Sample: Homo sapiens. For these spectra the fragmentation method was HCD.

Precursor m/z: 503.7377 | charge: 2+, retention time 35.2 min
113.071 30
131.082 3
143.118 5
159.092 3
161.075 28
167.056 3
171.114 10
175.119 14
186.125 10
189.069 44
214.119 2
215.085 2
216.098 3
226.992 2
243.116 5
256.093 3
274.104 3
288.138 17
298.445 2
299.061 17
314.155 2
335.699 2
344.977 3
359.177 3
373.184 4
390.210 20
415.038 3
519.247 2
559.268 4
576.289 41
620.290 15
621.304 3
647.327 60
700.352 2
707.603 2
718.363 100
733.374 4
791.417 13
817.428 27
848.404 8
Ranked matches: {"[Acetyl]-M[Oxidation]VAAWSQR": "90%"}
Molecular formula: C43H67N13O13S
Share of listed intensity explained: 56%
Protein match: Ribosyldihydronicotinamide dehydrogenase [quinone] (NQO2, P16083)
Protein positions: 204-211
Species: Homo sapiens
Measured neutral mass: 1005.461 Da
Residues whose order the peaks leave open: S6-Q7
Annotated peaks:
| m/z | ion |
|---|---|
| 175.119 | y1 +R |
| 390.210 | y3 +SQ |
| 576.289 | y4 +W |
| 647.327 | y5 +A |
| 718.363 | y6 +A |
| 817.428 | y7 +V |
| 373.184 | y3-17 |
| 559.268 | y4-17 |
| 700.352 | y6-18 |
| 143.118 | internal-VA-28 |
| 171.114 | internal-VA |
| 216.098 | internal-SQ |
| 159.092 | immonium W |